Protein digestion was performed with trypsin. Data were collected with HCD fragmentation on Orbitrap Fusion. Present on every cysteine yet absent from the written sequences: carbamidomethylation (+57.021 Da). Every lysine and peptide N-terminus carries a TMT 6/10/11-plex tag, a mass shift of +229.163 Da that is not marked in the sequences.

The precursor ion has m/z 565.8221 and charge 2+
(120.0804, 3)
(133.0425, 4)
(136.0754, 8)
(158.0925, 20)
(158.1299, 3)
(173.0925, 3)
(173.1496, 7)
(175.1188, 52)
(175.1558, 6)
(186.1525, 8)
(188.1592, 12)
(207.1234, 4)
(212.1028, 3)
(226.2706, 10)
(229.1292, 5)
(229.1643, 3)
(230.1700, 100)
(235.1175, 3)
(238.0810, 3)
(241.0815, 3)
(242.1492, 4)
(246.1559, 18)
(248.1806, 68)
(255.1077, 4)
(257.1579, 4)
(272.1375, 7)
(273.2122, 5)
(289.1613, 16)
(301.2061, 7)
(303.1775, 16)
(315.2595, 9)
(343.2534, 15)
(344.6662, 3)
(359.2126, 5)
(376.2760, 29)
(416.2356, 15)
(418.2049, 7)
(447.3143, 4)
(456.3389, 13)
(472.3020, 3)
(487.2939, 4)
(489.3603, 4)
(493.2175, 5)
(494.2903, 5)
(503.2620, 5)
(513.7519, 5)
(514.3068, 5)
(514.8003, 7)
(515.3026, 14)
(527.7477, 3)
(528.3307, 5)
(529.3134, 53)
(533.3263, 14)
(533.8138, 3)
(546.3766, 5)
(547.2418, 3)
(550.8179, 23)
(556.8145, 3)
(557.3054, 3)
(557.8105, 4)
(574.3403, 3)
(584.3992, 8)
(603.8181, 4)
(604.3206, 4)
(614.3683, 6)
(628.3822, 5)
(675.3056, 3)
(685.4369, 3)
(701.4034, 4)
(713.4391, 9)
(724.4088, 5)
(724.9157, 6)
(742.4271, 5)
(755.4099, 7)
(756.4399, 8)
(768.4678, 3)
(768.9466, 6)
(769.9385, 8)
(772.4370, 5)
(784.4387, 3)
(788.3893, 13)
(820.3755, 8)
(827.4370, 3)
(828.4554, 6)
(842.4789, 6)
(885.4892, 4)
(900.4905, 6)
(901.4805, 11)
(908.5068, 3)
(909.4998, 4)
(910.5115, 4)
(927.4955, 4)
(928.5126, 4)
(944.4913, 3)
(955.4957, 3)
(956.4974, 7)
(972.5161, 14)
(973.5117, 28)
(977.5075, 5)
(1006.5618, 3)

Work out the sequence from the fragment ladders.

Precursor m/z 565.8221 at 2+ works out to 1129.630 Da neutral mass.

y series read C-terminus first; origin at water plus a proton (19.018):
y1 175.1188: +156.1010 = R
y2 289.1613: +114.0425 = N
y3 418.2049: +129.0436 = E
y4 547.2418: +129.0369 = E
y5 675.3056: +128.0638 = Q
y6 788.3893: +113.0837 = L/I
Remainder from the last y ion to MH+: 342.25 = L/I with the terminal +229.16

b ladder (N-terminus first), start = proton (1.007):
b1 343.2534: +342.2461 = L/I with the terminal +229.16
b2 456.3389: +113.0855 = L/I
b3 584.3992: +128.0603 = Q
b4 713.4391: +129.0399 = E
b5 842.4789: +129.0398 = E
From: last b ion; to: whole peptide (MH+ - H2O); difference: 270.15 = maybe N + R; order not shown

So the match is LLQEENR, and its mass works out to 1129.629 Da. Telling L from I takes more than these masses.

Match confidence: confident, 98%
Assignments:
- 158.0925: y1-17
- 175.1188: y1
- 230.1700: tag ion
- 272.1375: y2-17
- 289.1613: y2
- 315.2595: a1
- 343.2534: b1
- 418.2049: y3
- 456.3389: b2
- 547.2418: y4
- 556.8145: precursor-18^2+
- 557.3054: precursor-17^2+
- 557.8105: precursor-17^2+ iso1
- 584.3992: b3
- 675.3056: y5
- 713.4391: b4
- 788.3893: y6
- 842.4789: b5